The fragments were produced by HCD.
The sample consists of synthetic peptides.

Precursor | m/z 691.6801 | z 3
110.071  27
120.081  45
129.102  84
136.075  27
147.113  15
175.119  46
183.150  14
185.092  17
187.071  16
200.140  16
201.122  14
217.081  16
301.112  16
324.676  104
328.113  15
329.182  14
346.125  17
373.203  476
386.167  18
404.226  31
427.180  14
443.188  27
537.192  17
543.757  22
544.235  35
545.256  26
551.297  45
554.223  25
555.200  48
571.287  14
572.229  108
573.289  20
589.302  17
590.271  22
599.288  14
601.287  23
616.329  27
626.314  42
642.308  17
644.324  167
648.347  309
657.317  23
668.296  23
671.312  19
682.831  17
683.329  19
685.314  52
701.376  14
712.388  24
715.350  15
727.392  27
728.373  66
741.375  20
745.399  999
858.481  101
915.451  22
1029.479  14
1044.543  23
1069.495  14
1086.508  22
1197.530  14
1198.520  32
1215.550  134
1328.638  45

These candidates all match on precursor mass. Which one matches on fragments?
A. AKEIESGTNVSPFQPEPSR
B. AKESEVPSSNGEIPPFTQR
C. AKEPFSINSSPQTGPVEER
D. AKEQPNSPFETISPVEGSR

Selected: B, AKESEVPSSNGEIPPFTQR. Matched b and y fragment ions: 4 for A, 21 for B, 4 for C and 5 for D.

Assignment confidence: very strong, 99%
Ion assignments: 120.08 [Imm-F], 175.12 [y1], 185.09 [int PS], 187.07 [int GE], 200.14 [b2], 217.08 [int ES], 301.11 [int NGE], 324.68 [y5++], 328.11 [int ESE-H2O], 329.18 [b3], 346.13 [int ESE], 373.20 [y6++], 386.17 [int PSSN], 404.23 [y3], 443.19 [int PSSNG], 543.76 [b11++], 545.26 [b5], 551.30 [y4], 571.29 [y10-NH3++], 572.23 [int PSSNGE], 616.33 [a6], 626.31 [b6-H2O], 644.32 [b6], 648.35 [y5], 715.35 [y13++], 727.39 [y6-H2O], 728.37 [y6-NH3], 741.38 [b7], 745.40 [y6], 858.48 [y7], 915.45 [b9], 1029.48 [b10], 1044.54 [y9], 1086.51 [b11], 1197.53 [b12-H2O], 1198.52 [b12-NH3], 1215.55 [b12], 1328.64 [b13]